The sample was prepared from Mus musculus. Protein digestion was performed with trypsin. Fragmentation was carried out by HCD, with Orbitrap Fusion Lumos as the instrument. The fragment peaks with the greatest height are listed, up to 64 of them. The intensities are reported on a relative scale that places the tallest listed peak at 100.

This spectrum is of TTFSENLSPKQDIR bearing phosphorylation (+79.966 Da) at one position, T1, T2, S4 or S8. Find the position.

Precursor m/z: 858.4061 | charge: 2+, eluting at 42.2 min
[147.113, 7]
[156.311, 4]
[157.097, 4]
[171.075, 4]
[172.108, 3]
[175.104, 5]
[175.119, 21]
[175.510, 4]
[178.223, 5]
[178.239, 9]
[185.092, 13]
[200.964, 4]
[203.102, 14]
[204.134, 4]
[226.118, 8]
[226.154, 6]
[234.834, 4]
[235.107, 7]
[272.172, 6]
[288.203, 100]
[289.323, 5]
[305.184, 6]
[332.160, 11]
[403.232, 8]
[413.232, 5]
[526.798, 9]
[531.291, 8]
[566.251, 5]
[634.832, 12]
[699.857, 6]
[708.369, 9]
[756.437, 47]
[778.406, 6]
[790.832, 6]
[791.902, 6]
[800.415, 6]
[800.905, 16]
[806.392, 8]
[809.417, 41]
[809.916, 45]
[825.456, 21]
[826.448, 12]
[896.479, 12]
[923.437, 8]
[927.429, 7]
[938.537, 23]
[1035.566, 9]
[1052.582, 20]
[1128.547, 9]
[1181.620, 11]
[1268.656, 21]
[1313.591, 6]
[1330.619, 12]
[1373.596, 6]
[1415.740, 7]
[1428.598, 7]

Supporting ion data: b5 at 566.251 and y7 at 923.437. Fit: S8, not S4. Agreement with b2 at 203.102, b5 at 566.251 and y7 at 923.437 is found for S8 but not for T2. The modification must be on S8, not on T1, to fit b2 at 203.102, b5 at 566.251 and y7 at 923.437. The peptide is TTFSENLS(ph)PKQDIR, with the modification on S8.

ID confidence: 0.99
Fragment matches: [(175.104, "a2"), (175.119, "y1"), (185.092, "b2-H2O"), (203.102, "b2"), (226.154, "int. PK"), (235.107, "int. FS"), (288.203, "y2"), (332.160, "b3-H2O"), (403.232, "y3"), (413.232, "y7-H3PO4++"), (526.798, "y9-H3PO4++"), (531.291, "y4"), (566.251, "b5"), (634.832, "y11-H3PO4++"), (708.369, "y12-H3PO4++"), (756.437, "y6"), (809.417, "precursor-H3PO4++"), (809.916, "precursor-H3PO4++ 13C"), (825.456, "y7-H3PO4"), (923.437, "y7"), (938.537, "y8-H3PO4"), (1052.582, "y9-H3PO4"), (1181.620, "y10-H3PO4"), (1268.656, "y11-H3PO4"), (1313.591, "b11"), (1330.619, "b12-H3PO4"), (1415.740, "y12-H3PO4"), (1428.598, "b12")]